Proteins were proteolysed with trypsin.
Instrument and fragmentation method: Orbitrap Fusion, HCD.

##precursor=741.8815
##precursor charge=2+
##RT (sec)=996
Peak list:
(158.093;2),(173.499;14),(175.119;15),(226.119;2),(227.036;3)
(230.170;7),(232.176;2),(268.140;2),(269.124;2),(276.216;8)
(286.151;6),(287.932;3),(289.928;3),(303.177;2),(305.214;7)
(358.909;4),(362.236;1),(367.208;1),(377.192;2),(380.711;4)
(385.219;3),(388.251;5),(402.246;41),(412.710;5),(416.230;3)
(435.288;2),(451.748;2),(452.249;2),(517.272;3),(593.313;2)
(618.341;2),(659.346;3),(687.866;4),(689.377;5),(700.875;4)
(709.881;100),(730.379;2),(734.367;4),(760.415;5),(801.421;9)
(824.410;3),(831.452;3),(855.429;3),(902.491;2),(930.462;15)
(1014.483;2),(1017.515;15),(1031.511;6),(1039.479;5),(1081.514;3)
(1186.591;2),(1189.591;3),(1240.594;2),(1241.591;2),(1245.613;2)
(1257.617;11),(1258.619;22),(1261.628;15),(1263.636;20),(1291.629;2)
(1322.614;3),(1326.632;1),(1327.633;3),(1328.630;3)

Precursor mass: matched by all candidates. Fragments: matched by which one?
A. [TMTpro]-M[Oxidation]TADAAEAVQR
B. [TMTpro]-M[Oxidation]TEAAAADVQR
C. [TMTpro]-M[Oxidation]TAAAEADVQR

Chosen: B ([TMTpro]-M[Oxidation]TEAAAADVQR). Match counts for b and y ions: 7 for A, 12 for B and 8 for C.

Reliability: 99%
Labelled peaks:
m/z 709.881: precursor-CH4SO^2
m/z 402.246: y(3)
m/z 930.462: y(9)
m/z 175.119: y(1)
m/z 1017.515: b(8)-CH4SO
m/z 801.421: y(8)
m/z 305.214: cleaved tag
m/z 1031.511: y(10)
m/z 286.151: y(2)-NH3
m/z 689.377: b(4)-CH4SO
m/z 760.415: b(5)-CH4SO
m/z 1081.514: b(8)
m/z 659.346: y(6)
m/z 517.272: y(4)
m/z 831.452: b(6)-CH4SO
m/z 385.219: y(3)-NH3
m/z 824.410: b(5)
m/z 303.177: y(2)
m/z 452.249: b(1)
m/z 618.341: b(3)-CH4SO
m/z 1014.483: y(10)-NH3
m/z 158.093: y(1)-NH3
m/z 902.491: b(7)-CH4SO
m/z 730.379: y(7)